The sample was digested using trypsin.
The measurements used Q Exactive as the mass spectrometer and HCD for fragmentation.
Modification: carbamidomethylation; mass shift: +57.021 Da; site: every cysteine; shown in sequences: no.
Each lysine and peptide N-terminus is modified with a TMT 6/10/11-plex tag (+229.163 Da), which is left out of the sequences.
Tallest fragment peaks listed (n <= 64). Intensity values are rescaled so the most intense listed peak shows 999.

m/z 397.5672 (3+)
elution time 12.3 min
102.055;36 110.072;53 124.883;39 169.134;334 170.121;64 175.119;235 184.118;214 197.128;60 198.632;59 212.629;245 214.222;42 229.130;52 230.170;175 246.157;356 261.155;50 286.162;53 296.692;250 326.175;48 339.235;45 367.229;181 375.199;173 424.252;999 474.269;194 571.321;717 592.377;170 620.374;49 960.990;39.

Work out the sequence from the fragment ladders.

The 3+ precursor ion, m/z 397.5672, has neutral mass 1189.680 Da.

From a start of water plus a proton (19.018), the y ions read from the C-terminal end:
y1 175.119: +156.101 = R
y2 246.157: +71.038 = A
y3 375.199: +129.042 = E
y4 474.269: +99.070 = V
y5 571.321: +97.052 = P
What is left from the last y ion to MH+: 619.37 = a gap (residues unknown)

Start at 1.007 (a proton) and follow the b series from the N-terminus:
b1 367.229: +366.222 = H with the terminal +229.16
b2 424.252: +57.023 = G
b4 620.374: +196.122 = possibly P + V

Putting the steps together: HG(196.122 Da)PVEAR. This is not a full sequence.

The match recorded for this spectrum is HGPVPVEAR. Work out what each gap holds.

PV weighs 196.121, for the gap of 196.122.
Calculated mass 1189.677 Da; observed 1189.680 Da.

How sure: 0.99
Annotation: imm(E) at 102.055; imm(H) at 110.072; int. PV-28 at 169.134; y1 at 175.119; b1^2 at 184.118; int. PV at 197.128; b2^2 at 212.629; y2-17 at 229.130; intact tag at 230.170; y2 at 246.157; b3^2 at 261.155; y5^2 at 286.162; a1 at 339.235; b1 at 367.229; y3 at 375.199; b2 at 424.252; y4 at 474.269; y5 at 571.321; a4 at 592.377; b4 at 620.374